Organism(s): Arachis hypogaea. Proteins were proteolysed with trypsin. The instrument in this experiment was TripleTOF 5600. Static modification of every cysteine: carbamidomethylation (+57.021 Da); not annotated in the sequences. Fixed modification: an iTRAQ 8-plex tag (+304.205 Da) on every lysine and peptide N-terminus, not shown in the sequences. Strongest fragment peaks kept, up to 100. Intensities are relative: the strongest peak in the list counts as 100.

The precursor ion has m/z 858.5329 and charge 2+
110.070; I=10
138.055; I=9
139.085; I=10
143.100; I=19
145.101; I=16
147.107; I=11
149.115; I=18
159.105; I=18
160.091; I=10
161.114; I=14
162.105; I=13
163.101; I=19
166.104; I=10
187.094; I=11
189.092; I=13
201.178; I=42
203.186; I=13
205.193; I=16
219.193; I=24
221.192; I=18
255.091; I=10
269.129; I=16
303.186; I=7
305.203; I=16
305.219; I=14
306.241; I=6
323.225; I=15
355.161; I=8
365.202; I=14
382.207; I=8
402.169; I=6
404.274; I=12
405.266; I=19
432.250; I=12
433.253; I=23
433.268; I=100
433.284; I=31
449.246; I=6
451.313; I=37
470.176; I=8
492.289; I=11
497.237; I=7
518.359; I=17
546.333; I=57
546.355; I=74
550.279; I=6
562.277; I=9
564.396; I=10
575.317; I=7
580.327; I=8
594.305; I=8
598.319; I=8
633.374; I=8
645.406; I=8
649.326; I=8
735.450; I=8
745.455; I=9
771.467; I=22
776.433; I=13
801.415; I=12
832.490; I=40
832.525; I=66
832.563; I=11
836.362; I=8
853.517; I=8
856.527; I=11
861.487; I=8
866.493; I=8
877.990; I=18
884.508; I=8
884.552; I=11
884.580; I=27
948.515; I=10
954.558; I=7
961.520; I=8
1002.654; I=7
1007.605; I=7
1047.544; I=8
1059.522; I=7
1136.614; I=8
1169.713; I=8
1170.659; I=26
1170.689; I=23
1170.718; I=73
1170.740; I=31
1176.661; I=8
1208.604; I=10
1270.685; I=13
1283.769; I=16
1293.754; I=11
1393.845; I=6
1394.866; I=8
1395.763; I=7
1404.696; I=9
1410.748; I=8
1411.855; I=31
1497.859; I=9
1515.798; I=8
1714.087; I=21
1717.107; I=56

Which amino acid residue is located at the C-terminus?
K, lysine.

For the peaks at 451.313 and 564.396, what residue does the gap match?
The gap comes to 113.083. The residue that fits is leucine or isoleucine (L/I), residue mass 113.084.

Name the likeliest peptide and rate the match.
QIPAGIPGNLK
ID confidence: very high

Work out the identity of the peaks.
int(IPGN) (382.21), b1 (433.27), y1 (451.31), a2 (518.36), b2 (546.36), y2 (564.40), b5 (771.47), y5 (832.53), b6 (884.55), y9 (1170.72)